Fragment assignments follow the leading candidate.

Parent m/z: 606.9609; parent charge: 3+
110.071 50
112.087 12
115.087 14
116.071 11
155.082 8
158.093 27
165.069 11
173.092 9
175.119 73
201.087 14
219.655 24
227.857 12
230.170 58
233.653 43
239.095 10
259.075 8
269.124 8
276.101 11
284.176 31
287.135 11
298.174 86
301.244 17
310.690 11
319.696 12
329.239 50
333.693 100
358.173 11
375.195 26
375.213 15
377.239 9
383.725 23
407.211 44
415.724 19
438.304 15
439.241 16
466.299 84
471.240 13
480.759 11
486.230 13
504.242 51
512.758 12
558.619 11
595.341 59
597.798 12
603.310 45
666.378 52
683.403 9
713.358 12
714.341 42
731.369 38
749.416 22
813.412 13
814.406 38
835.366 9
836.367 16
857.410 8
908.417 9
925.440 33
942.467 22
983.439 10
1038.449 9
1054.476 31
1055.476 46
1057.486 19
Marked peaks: 110.071 [H immonium], 112.087 [R-NH3 immonium], 158.093 [y1-NH3], 173.092 [int EA-CO], 175.119 [y1], 201.087 [int EA], 230.170 [intact tag], 233.653 [b2 2+], 276.101 [int M(ox)Q], 287.135 [y2-NH3], 298.174 [b3 2+], 301.244 [a1], 329.239 [b1], 333.693 [b4 2+], 358.173 [y3-NH3], 375.195 [y3], 407.211 [b5 2+], 438.304 [a2], 466.299 [b2], 471.240 [b6 2+], 486.230 [y4-H2O], 504.242 [y4], 595.341 [b3], 603.310 [y5], 666.378 [b4], 713.358 [y6-H2O], 714.341 [y6-NH3], 731.369 [y6], 749.416 [b5-CH4SO], 813.412 [b5], 814.406 [y7-CH4SO], 942.467 [y8-CH4SO]
ID: (tmt)-VHEAM(ox)QM(ox)QVEAER
ID confidence: secure
Modifications: a TMT 6/10/11-plex tag on the N-terminus, oxidation on M5 and oxidation on M7
Mass error: +0.3 ppm
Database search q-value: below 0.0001
Order not shown by the fragments: A11-E12

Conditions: The sample was prepared from Drosophila melanogaster. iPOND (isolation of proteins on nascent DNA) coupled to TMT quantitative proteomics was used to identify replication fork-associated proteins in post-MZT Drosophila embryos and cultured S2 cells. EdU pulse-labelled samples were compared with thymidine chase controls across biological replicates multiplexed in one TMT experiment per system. Experimental condition: extract: iPOND streptavidin pull-down of EdU-labelled nascent chromatin; multiplexed conditions: EdU pulse and thymidine chase replicates. Digestion of the proteins employed trypsin. Ion dissociation was performed by HCD.